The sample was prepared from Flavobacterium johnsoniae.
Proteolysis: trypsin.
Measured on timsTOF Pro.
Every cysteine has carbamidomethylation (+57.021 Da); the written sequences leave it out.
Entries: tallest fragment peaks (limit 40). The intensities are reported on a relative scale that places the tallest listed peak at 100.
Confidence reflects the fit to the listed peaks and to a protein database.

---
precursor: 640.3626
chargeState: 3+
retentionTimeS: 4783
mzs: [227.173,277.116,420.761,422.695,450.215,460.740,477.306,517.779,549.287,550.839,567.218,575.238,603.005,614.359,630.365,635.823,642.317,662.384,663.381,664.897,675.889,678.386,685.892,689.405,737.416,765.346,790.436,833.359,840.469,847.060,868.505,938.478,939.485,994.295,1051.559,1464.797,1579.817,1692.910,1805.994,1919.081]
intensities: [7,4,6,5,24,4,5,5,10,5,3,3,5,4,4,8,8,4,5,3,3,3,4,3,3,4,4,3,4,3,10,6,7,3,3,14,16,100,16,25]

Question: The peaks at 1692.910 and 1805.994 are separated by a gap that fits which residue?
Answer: gap=113.084; residue=leucine or isoleucine (L/I); residue mass=113.084

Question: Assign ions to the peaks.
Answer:
y4	450.215
y5 +V	549.287
y6 +I	662.384
y8 +FE	938.478
y9 +I	1051.559
y13	1464.797
y14 +D	1579.817
y15 +L	1692.910
y16 +L	1805.994
b2 +IL	227.173
b8	868.505
b12++	685.892
y8-H2O++	460.740
y9-NH3++	517.779
b7-H2O	737.416
int(FE)	277.116

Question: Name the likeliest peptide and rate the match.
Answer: ILLDDGKLIFEIVSTDK, probability 99%

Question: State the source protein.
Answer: Pyruvate kinase (BKM63_06705, A0A1J7BV36), residues 124 to 140; number of other genes with the same peptide: 1.